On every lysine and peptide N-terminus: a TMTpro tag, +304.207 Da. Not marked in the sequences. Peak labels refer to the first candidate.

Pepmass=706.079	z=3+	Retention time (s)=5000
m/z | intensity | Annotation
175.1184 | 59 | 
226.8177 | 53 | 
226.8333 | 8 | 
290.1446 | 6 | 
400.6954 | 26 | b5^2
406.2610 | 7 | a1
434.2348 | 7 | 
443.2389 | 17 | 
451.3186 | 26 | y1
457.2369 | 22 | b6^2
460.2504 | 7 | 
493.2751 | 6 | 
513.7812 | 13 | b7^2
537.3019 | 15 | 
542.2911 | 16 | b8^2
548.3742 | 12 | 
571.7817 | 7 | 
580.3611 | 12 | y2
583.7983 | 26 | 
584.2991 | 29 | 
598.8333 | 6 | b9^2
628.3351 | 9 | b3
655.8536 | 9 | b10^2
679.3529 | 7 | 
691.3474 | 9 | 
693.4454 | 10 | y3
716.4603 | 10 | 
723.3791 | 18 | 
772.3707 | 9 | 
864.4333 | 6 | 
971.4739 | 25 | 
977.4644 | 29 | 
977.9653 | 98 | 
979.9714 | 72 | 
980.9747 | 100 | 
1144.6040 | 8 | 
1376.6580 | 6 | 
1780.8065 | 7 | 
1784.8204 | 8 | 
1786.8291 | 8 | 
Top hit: EGHN[Deamidated]GLIGLNLLEK
Certainty: near certain
Modifications: deamidation on N4
Theoretical neutral mass: 2115.2185 Da
Explained intensity: 19%
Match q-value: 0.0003
Source protein: Putative 2-nitropropane dioxygenase (Bd1705, Q6MMD1)
Taxon: Bdellovibrio bacteriovorus
Measured neutral mass: 2115.215 Da
Residues the ladder does not order: E1-H3, N4-G5

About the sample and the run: Digestion protease: trypsin. Run on Orbitrap Fusion Lumos.